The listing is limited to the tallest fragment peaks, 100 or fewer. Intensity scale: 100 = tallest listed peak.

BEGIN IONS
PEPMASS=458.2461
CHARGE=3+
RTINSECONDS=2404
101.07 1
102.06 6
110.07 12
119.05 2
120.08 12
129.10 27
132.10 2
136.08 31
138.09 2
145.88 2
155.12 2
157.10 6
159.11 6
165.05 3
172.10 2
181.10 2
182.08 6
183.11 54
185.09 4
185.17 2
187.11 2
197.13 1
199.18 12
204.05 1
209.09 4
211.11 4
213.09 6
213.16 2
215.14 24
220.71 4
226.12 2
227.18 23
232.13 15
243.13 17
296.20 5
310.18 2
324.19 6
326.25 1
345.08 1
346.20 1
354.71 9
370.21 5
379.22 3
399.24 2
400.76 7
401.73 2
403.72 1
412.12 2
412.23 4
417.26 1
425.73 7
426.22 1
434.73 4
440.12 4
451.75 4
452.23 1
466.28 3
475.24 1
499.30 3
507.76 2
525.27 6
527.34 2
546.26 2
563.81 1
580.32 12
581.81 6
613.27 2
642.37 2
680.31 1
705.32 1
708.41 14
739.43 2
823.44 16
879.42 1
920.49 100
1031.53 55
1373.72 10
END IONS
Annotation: 101.07 (imm. Q) | 102.06 (imm. E) | 136.08 (imm. Y) | 182.08 (y1) | 183.11 (a2) | 185.09 (int. PD-CO) | 185.17 (int. VI-CO) | 211.11 (b2) | 213.09 (int. PD) | 213.16 (int. VI) | 215.14 (int. IE-CO) | 243.13 (int. IE) | 296.20 (a3) | 310.18 (y2) | 324.19 (b3) | 346.20 (y5-NH3^2+) | 354.71 (y5^2+) | 399.24 (int. KNR) | 403.72 (y6-NH3^2+) | 412.23 (y6^2+) | 451.75 (y7-H2O^2+) | 466.28 (y3) | 525.27 (y8^2+) | 527.34 (int. KNRK) | 580.32 (y4) | 581.81 (y9^2+) | 708.41 (y5) | 739.43 (int. PDKNRK) | 823.44 (y6) | 920.49 (y7) | 1031.53 (y8-H2O)
Assignment: [-17.0265]-QVIEPDKNRKY (almost certain)
Elemental formula: C61H97N17O19
Theoretical neutral mass: 1371.7147 Da
Precursor error: +1.3 ppm
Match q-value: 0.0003
From protein: Zinc finger CCCH domain-containing protein 7A (ZC3H7A, Q8IWR0)
Location: 720-730
Protein's organism: Homo sapiens
Precursor neutral mass: 1371.716 Da
Stretches of unproven order: Q1-V2

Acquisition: Biological source: Homo sapiens. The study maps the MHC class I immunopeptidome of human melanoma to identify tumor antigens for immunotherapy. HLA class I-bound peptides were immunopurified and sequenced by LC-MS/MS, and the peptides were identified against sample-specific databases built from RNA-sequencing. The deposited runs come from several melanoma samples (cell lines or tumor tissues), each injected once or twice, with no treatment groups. Conditions of this sample: extract: MHC class I immunoprecipitated peptides. Undigested sample; no protease applied. Mass spectrometer: orbitrap.